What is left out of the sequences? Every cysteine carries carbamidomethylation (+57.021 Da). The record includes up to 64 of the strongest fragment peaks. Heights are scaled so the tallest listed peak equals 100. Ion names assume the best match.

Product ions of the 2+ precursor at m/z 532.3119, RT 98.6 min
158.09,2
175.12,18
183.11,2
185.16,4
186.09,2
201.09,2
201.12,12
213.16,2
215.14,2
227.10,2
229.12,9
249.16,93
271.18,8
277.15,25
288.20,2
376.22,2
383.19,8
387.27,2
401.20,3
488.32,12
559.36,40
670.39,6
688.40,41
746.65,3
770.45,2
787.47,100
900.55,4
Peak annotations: 175.12 y1; 288.20 y2; 387.27 y3; 488.32 y4; 559.36 y5; 688.40 y6; 787.47 y7; 900.55 y8; 277.15 b2; 376.22 b3; 158.09 y1-NH3; 271.18 y2-NH3; 670.39 y6-H2O; 249.16 a2; 183.11 internal TV-H2O; 185.16 internal IV-CO; 201.09 internal EA; 201.12 internal TV; 213.16 internal IV; 229.12 internal VE; 401.20 internal VEAT
Proposed sequence: YIVEATVLR, very high, 99%
Mods: none | Formula: C49H82N12O14 | Calculated monoisotopic mass: 1062.6073 Da | Mass error: +1.8 ppm | Bonds covered: 8 of 8 | Precursor neutral mass: 1062.609 Da

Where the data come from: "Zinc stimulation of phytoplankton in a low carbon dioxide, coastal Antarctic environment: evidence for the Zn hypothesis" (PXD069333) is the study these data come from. Proteins were cut into peptides with trypsin. These spectra were measured on Orbitrap Fusion.